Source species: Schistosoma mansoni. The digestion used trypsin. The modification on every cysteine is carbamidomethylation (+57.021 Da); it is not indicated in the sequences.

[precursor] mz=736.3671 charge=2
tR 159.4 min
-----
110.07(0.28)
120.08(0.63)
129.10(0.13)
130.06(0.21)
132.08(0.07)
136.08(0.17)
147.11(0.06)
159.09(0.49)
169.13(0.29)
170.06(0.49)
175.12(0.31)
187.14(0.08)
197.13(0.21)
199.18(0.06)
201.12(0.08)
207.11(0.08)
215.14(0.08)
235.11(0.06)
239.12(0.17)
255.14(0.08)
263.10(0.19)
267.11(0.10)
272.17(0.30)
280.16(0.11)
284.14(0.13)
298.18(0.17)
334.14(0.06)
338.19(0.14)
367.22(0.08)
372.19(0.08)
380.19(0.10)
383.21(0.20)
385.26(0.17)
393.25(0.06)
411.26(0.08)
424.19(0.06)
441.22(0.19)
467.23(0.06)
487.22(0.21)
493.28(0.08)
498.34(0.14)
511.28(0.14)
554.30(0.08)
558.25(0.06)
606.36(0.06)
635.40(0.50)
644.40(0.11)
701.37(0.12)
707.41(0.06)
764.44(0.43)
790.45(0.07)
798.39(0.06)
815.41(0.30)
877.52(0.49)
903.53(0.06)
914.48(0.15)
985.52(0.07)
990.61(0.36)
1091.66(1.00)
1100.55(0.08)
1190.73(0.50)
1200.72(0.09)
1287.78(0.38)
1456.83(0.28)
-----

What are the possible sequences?
(pyro)-QLFDAVNFIHER
Conf.: confident, 99%
Competing matches: none found

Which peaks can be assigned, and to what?
110.07 → imm(H)
120.08 → imm(F)
175.12 → y(1)
197.13 → a(2)
207.11 → b(2)-H2O
334.14 → int FDA
372.19 → b(3)
380.19 → int IHE
424.19 → y(3)-NH3
441.22 → y(3)
487.22 → b(4)
554.30 → y(4)
558.25 → b(5)
701.37 → y(5)
798.39 → y(6)-NH3
815.41 → y(6)
914.48 → y(7)
985.52 → y(8)
1100.55 → y(9)